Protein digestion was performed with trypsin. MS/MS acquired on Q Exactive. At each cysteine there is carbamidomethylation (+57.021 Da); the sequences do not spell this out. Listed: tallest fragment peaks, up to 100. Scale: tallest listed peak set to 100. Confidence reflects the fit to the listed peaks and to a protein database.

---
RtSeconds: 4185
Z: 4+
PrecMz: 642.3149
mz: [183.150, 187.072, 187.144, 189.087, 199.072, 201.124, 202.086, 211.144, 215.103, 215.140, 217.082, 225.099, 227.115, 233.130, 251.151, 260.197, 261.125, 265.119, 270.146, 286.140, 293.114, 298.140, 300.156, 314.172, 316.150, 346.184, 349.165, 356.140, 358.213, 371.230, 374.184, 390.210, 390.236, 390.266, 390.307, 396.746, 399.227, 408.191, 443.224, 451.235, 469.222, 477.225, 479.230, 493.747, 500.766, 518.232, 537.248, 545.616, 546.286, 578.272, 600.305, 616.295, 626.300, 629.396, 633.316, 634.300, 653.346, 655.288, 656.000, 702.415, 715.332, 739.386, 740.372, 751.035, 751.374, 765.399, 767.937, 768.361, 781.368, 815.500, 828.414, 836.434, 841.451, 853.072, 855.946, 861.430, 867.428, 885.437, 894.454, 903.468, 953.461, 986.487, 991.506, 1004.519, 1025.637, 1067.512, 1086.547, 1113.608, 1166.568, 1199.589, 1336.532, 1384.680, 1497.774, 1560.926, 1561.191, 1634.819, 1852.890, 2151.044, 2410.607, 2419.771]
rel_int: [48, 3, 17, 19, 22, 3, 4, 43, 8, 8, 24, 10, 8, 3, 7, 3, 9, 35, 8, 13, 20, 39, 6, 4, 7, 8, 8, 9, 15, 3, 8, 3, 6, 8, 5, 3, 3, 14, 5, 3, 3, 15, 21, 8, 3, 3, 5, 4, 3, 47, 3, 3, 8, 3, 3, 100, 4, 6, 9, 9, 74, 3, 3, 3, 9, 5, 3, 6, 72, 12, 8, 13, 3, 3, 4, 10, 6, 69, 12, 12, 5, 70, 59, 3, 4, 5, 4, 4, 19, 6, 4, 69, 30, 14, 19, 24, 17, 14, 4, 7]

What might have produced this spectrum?
  DTVVDAIMSHLGGANVTGIHTMGNR, probability 0.90

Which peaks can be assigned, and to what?
346.184 y3; 477.225 y4; 578.272 y5; 715.332 y6; 828.414 y7; 885.437 y8; 443.224 y8²⁺; 986.487 y9; 493.747 y9²⁺; 1199.589 y11; 600.305 y11²⁺; 1384.680 y14; 1497.774 y15; 1634.819 y16; 545.616 y16³⁺; 861.430 y17²⁺; 1852.890 y18; 656.000 y19³⁺; 751.035 y22³⁺; 217.082 b2; 316.150 b3; 349.165 y6-H2O²⁺; 867.428 y8-H2O; 740.372 y15-H2O²⁺; 1067.512 y21-H2O²⁺; 199.072 b2-H2O; 298.140 b3-H2O; 189.087 a2; 187.072 internal-DA; 201.124 internal-TV; 215.103 internal-VD; 225.099 internal-SH; 251.151 internal-HL; 286.140 internal-VDA; 300.156 internal-DAI; 314.172 internal-VVD; 356.140 internal-MSH; 371.230 internal-VTGI; 399.227 internal-VDAI; 469.222 internal-IMSH

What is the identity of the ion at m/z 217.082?
m/z 217.082 is due to b2, that is, the first 2 residues (DT), charge 1+.

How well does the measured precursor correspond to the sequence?
The expected m/z is 642.3180, making the error -4.8 ppm.

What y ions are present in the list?
y3, y4, y5, y6, y7, y8, y9, y11, y14, y15, y16, y17, y18, y19 and y22.